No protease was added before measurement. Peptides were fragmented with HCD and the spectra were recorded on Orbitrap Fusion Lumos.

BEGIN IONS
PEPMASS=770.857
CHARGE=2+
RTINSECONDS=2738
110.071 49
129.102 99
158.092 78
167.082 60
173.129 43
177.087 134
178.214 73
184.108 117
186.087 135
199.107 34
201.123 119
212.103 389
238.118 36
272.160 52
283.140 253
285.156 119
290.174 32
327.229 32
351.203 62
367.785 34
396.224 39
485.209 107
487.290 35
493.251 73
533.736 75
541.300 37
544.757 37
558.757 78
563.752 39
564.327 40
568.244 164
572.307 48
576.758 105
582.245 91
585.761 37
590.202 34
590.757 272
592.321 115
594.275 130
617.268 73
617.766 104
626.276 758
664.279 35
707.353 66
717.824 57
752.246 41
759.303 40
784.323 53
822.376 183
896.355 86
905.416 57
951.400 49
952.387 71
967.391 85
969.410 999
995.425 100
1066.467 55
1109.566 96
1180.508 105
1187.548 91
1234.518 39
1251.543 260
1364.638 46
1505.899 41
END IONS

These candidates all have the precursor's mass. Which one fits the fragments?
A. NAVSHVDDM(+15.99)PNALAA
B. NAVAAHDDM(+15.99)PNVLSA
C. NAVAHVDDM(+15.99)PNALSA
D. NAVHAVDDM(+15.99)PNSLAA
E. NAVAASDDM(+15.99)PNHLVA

The answer is C. Matches (b and y ions) = 2 for A, 7 for B, 18 for C, 13 for D and 2 for E.

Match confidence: very high, 99%
Fragment annotation: 110.071 -> immonium H | 158.092 -> a(2) | 173.129 -> LS-CO internal | 177.087 -> y(2) | 184.108 -> PN-CO internal | 186.087 -> b(2) | 201.123 -> LS internal | 212.103 -> PN internal | 272.160 -> y(3)-H2O | 283.140 -> PNA internal | 285.156 -> b(3) | 290.174 -> y(3) | 396.224 -> PNAL internal | 485.209 -> b(9)²⁺ | 493.251 -> b(5) | 533.736 -> b(10)²⁺ | 564.327 -> a(6) | 572.307 -> y(6) | 582.245 -> b(11)-NH3²⁺ | 590.757 -> b(11)²⁺ | 592.321 -> b(6) | 617.268 -> b(12)-H2O²⁺ | 617.766 -> b(12)-NH3²⁺ | 626.276 -> b(12)²⁺ | 707.353 -> b(7) | 717.824 -> b(14)-NH3²⁺ | 822.376 -> b(8) | 905.416 -> b(9)-CH4SO | 951.400 -> b(9)-H2O | 952.387 -> b(9)-NH3 | 969.410 -> b(9) | 1066.467 -> b(10) | 1180.508 -> b(11) | 1187.548 -> b(12)-CH4SO | 1234.518 -> b(12)-NH3 | 1251.543 -> b(12) | 1364.638 -> b(13)